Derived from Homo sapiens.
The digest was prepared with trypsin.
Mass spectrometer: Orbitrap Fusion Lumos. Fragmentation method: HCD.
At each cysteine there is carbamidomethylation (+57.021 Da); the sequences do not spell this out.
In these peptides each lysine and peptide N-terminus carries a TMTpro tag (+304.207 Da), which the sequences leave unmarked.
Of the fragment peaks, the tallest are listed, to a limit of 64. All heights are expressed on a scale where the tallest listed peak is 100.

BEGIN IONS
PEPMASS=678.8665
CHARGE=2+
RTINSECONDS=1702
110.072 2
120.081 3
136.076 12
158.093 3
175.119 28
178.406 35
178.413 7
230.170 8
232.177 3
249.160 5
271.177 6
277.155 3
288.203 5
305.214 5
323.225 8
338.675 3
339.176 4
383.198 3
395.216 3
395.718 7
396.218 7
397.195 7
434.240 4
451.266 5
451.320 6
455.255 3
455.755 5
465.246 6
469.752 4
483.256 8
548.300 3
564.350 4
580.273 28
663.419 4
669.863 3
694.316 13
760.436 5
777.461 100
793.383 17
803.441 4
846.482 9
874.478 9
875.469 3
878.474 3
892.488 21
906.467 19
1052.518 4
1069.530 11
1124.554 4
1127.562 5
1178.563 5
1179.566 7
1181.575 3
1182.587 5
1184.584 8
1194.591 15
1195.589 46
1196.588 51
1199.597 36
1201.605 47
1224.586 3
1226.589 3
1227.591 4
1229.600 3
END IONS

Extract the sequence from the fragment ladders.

Given a precursor m/z of 678.8665 and a charge of 2+, the neutral mass equals 1355.718 Da.

y ions in order from the C-terminus, measured from water plus a proton (19.018):
y1 175.119: +156.101 = R
y2 288.203: +113.084 = L/I
y3 451.266: +163.063 = Y
y4 564.350: +113.084 = L/I
y5 663.419: +99.069 = V
y6 777.461: +114.042 = N
y7 892.488: +115.027 = maybe D
From the last y ion up to MH+: 464.24 = C(+57.02) with the terminal +304.21

Beginning at a proton (1.007), read the b ions from the N-terminus:
b1 465.246: +464.239 = C(+57.02) with the terminal +304.21
b2 580.273: +115.027 = maybe D
b3 694.316: +114.043 = N
b4 793.383: +99.067 = V
b5 906.467: +113.084 = L/I
b6 1069.530: +163.063 = Y
Difference between MH+ less water and the last b ion: 269.19 = a mass that would fit L/I + R

So far the sequence reads C{115.027}NVLYLR, with masses in place of the unread parts. Leu and Ile weigh the same, so both are written L.

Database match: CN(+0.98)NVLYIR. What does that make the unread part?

115.027: N(+0.98), 115.027 by calculation
The whole peptide comes to 1355.719 Da, against 1355.718 measured.

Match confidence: near certain
Marked peaks:
mz,ion
136.076,Y immonium
158.093,y1-NH3
175.119,y1
249.160,LY-CO internal
271.177,y2-NH3
277.155,LY internal
288.203,y2
305.214,intact tag
434.240,y3-NH3
451.266,y3
465.246,b1
564.350,y4
580.273,b2
663.419,y5
669.863,precursor-H2O++
694.316,b3
760.436,y6-NH3
777.461,y6
793.383,b4
875.469,y7-NH3
878.474,a5
892.488,y7
906.467,b5
1069.530,b6